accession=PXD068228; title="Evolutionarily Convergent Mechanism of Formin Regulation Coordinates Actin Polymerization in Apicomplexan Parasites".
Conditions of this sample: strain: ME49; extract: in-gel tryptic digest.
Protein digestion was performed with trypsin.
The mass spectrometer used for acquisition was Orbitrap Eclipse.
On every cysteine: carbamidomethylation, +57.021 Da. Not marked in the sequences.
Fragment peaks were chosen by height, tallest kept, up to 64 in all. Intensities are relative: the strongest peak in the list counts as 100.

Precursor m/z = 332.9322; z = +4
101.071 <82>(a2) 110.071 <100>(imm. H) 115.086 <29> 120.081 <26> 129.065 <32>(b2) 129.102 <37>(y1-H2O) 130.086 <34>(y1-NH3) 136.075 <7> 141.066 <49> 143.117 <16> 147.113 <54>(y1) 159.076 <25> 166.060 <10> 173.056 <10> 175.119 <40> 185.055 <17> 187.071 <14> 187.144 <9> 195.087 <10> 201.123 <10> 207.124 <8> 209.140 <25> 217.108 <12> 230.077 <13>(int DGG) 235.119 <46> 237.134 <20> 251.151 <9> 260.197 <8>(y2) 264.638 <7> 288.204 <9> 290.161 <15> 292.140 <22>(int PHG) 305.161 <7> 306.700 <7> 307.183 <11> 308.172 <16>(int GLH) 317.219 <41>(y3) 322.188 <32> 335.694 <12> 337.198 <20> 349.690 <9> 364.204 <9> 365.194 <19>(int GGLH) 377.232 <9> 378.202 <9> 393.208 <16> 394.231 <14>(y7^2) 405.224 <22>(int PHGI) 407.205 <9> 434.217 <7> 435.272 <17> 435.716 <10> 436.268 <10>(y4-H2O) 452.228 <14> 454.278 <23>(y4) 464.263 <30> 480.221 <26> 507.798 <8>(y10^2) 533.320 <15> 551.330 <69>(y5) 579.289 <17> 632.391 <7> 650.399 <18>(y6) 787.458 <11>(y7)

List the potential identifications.
* GAADGGLHVPHGIK	99%

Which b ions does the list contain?
b2.